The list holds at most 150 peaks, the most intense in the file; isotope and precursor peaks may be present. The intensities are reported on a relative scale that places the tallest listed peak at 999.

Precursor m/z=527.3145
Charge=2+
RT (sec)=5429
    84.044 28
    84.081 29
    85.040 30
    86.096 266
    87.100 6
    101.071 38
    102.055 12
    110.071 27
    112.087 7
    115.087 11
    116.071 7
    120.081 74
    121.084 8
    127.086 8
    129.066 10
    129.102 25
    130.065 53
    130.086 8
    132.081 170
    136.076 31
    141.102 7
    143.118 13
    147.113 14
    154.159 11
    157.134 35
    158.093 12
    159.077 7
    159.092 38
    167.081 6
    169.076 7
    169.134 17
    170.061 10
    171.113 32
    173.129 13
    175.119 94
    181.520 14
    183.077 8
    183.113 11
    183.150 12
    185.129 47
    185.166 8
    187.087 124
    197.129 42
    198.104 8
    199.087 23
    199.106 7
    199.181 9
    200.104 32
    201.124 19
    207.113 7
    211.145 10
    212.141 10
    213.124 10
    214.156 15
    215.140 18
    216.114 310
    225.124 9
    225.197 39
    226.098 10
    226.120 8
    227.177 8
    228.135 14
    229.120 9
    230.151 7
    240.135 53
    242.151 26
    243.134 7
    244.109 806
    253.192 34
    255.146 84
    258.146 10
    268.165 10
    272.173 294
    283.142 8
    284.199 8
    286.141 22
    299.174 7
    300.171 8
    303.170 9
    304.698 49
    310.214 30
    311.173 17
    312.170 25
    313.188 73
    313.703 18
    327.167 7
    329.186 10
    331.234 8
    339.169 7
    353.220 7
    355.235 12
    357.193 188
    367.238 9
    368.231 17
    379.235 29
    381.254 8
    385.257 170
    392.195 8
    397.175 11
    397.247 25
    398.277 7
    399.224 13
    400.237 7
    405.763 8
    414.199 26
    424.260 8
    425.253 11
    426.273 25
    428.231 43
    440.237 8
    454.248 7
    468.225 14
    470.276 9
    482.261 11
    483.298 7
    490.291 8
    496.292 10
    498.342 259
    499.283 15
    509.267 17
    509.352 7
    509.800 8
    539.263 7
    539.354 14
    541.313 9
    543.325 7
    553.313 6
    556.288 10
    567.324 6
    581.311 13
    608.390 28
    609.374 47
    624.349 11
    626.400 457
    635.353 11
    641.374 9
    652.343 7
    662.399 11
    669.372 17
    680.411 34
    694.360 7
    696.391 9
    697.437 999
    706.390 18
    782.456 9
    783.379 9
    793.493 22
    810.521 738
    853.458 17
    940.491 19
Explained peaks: 175.12 [y1], 272.17 [y2], 385.26 [y3], 498.34 [y4], 626.40 [y5], 313.70 [y5^2+], 697.44 [y6], 810.52 [y7], 405.76 [y7^2+], 244.11 [b2], 357.19 [b3], 428.23 [b4], 556.29 [b5], 669.37 [b6], 782.46 [b7], 158.09 [y1-NH3], 255.15 [y2-NH3], 368.23 [y3-NH3], 609.37 [y5-NH3], 680.41 [y6-NH3], 793.49 [y7-NH3], 397.25 [y7-NH3^2+], 490.29 [y8-NH3^2+], 226.10 [b2-H2O], 539.26 [b5-NH3], 652.34 [b6-NH3], 216.11 [a2], 400.24 [a4], 641.37 [a6], 157.13 [LA-CO internal], 183.15 [LP-CO internal], 185.13 [LA internal], 199.18 [LL-CO internal], 200.10 [AQ internal], 211.15 [LP internal], 214.16 [QL-CO internal], 227.18 [LL internal], 242.15 [QL internal], 300.17 [WL internal], 313.19 [LAQ internal], 355.24 [QLL internal], 426.27 [LAQL internal], 84.04 [Imm-Q-NH3], 86.10 [Imm-L/I], 101.07 [Imm-Q], 112.09 [Imm-R-NH3], 159.09 [Imm-W], 87.10 [Imm-L/I 13C]
Shortlist:
#1 GWLAQLLPR - 99%
Modified residues: none
Theoretical neutral mass: 1052.6131 Da
Explained intensity: 75%
Bond coverage: 7 of 8
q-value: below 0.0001
Organism: Toxoplasma gondii
Precursor neutral mass: 1052.614 Da
Residues the ladder does not order: G1-W2

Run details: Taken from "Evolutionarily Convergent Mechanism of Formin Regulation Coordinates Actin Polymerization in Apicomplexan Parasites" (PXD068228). Biological source: Toxoplasma gondii ME49. The sample: strain: ME49; extract: in-gel tryptic digest. Proteolytic enzyme: trypsin. The peptides were measured on Orbitrap Eclipse.